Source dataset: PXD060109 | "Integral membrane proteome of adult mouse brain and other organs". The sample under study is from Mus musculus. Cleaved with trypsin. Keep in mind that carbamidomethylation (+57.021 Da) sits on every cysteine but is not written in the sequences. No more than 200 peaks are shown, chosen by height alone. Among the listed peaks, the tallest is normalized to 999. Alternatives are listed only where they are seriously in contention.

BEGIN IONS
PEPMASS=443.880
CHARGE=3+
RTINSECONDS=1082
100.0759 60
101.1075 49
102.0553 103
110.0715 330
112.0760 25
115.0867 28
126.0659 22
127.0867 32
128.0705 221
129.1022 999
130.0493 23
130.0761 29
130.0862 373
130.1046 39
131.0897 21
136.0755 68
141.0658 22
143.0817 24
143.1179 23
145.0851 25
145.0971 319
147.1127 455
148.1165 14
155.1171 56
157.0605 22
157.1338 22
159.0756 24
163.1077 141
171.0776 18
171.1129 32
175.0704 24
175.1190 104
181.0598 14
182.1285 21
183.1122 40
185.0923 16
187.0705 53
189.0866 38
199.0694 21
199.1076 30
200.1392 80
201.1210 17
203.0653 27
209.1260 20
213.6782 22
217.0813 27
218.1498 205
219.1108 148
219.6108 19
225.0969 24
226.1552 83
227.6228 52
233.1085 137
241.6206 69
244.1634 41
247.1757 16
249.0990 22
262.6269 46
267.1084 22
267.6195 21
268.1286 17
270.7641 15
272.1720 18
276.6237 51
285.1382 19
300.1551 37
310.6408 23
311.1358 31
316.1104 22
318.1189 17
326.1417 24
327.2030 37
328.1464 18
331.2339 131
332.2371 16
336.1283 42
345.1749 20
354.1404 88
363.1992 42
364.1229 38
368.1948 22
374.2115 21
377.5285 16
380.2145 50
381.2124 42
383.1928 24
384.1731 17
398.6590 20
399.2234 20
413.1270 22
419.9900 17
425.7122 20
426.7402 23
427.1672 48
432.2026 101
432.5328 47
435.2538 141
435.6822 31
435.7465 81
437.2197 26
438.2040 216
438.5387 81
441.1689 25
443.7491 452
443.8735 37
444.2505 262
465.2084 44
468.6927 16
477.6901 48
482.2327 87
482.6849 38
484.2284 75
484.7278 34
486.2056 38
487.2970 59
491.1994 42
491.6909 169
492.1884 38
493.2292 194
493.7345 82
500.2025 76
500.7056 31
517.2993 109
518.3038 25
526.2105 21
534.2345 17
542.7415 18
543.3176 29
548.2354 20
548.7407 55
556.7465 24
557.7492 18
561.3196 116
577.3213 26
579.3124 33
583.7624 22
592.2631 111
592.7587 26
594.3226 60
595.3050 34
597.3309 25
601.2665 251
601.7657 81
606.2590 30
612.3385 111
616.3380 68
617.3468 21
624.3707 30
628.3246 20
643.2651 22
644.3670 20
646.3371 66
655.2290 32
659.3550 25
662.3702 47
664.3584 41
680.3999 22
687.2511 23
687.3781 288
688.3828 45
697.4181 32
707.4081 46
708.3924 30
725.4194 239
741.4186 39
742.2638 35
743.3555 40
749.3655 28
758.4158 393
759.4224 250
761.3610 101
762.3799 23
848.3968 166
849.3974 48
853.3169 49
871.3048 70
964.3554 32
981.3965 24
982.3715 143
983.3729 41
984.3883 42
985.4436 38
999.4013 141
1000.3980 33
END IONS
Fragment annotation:
147.1127 → y1+ +K
218.1498 → y2+ +A
331.2339 → y3+ +L
517.2993 → y5+ +GE
646.3371 → y6+ +E
761.3610 → y7+ +S(fo)
848.3968 → y8+ +S
985.4436 → y9+ +H
493.2292 → y9++
601.2665 → y11++ +SE
345.1749 → b3+ +KSE
482.2327 → b4+ +H
241.6206 → b4++
285.1382 → b5++ +S
435.6822 → b8++ +S(fo)EG
999.4013 → b9+ +E
500.2025 → b9++
556.7465 → b10++ +L
592.2631 → b11++ +A
129.1022 → y1-H2O+
130.0862 → y1-NH3+
200.1392 → y2-H2O+
201.1210 → y2-NH3+
628.3246 → y6-H2O+
743.3555 → y7-H2O+
484.2284 → y9-H2O++
548.7407 → y10-H2O++
199.1076 → b2-NH3+
328.1464 → b3-NH3+
465.2084 → b4-NH3+
233.1085 → b4-NH3++
276.6237 → b5-NH3++
398.6590 → b7-NH3++
853.3169 → b8-NH3+
427.1672 → b8-NH3++
981.3965 → b9-H2O+
982.3715 → b9-NH3+
491.1994 → b9-H2O++
491.6909 → b9-NH3++
548.2354 → b10-NH3++
101.1075 → a1+
438.2040 → prec-NH3+++
159.0756 → int(EG-CO)
175.0704 → int(SS(fo)-CO)
187.0705 → int(EG)
189.0866 → int(SE-CO)
199.0694 → int(SE-H2O)
203.0653 → int(SS(fo))
217.0813 → int(SE)
225.0969 → int(HS)
249.0990 → int(EH-H2O)
267.1084 → int(EH)
300.1551 → int(GEL)
316.1104 → int(EGE)
336.1283 → int(SEH-H2O)
354.1404 → int(SEH)
441.1689 → int(SEHS)
102.0553 → imm. E
110.0715 → imm. H
131.0897 → y1-NH3+ M+1
148.1165 → y1+ M+1
332.2371 → y3+ M+1
438.5387 → prec-NH3+++ M+1
484.7278 → y9-H2O++ M+1
492.1884 → b9-NH3++ M+1
493.7345 → y9++ M+1
500.7056 → b9++ M+1
518.3038 → y5+ M+1
601.7657 → y11++ M+1
849.3974 → y8+ M+1
983.3729 → b9-NH3+ M+1
1000.3980 → b9+ M+1
Likeliest peptide: KSEHSS(fo)EGELAK - fairly high, 85%
Mods: formylation on S6
Explained intensity: 51%
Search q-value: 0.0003
Observed mass: 1328.618 Da
Order not fixed by the main ion series: S2-E3